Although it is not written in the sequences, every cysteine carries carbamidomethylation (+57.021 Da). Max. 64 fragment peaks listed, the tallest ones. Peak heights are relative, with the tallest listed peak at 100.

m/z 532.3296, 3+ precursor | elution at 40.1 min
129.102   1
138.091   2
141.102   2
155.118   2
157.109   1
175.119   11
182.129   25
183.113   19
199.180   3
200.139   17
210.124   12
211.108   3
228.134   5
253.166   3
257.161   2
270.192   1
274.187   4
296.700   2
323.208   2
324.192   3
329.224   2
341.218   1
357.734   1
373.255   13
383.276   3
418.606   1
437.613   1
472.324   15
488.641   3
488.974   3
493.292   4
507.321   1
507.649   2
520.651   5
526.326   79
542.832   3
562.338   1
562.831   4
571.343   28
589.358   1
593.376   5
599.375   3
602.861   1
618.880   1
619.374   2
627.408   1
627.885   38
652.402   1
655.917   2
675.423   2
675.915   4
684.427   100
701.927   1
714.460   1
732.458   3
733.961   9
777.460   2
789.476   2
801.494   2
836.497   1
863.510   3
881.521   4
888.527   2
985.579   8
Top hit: QVLIRPSSK(gg)VVVR
Chance of being right: 0.99
Modified residues: a diglycine remnant of ubiquitin on K9
Formula: C70H127N23O19
Error: -0.6 ppm
Share of listed intensity explained: 82%
From protein: 40s ribosomal protein s22 (rps22, Q9UUP9)
Residues: 24-36
Taxon: Phaffia rhodozyma
Annotated peaks:
| m/z | ion |
|---|---|
| 684.427 | y11^2+ |
| 526.326 | prec-H2O^3+ |
| 627.885 | y10^2+ |
| 571.343 | y9^2+ |
| 200.139 | a2 |
| 472.324 | y4 |
| 373.255 | y3 |
| 210.124 | b2-H2O |
| 175.119 | y1 |
| 733.961 | y12^2+ |
| 985.579 | y8 |
| 228.134 | b2 |
| 593.376 | b5-NH3 |
| 274.187 | y2 |
| 493.292 | y8^2+ |
| 675.915 | y11-NH3^2+ |
| 562.831 | y9-NH3^2+ |
| 881.521 | b8 |
| 383.276 | int. LIR |
| 863.510 | b8-H2O |
| 211.108 | b2-NH3 |
| 324.192 | b3-NH3 |
| 323.208 | b3-H2O |
| 296.700 | b5-H2O^2+ |
| 801.494 | y6 |
| 257.161 | y2-NH3 |
| 619.374 | y10-NH3^2+ |
| 777.460 | b7-NH3 |
| 888.527 | y7 |
| 675.423 | y11-H2O^2+ |
| 270.192 | int. IR |
| 562.338 | b9^2+ |
| 357.734 | y5^2+ |
| 652.402 | b11-H2O^2+ |
| 701.927 | b12-H2O^2+ |
| 714.460 | y5 |
| 341.218 | b3 |
| 618.880 | y10-H2O^2+ |
| 157.109 | y1-H2O |
| 602.861 | b10-H2O^2+ |

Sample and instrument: In terms of species, the sample is from Phaffia rhodozyma. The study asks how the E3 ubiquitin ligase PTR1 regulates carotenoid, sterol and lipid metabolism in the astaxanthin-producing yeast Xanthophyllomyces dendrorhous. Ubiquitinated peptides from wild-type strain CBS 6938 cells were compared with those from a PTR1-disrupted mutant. The sample: strain: CBS 6938; genotype: wild type; material: cells; time: 12 h culture; extract: K-ε-GG ubiquitin remnant peptide enrichment. The protease used was trypsin. Fragmentation by HCD; spectra measured on Q Exactive HF-X.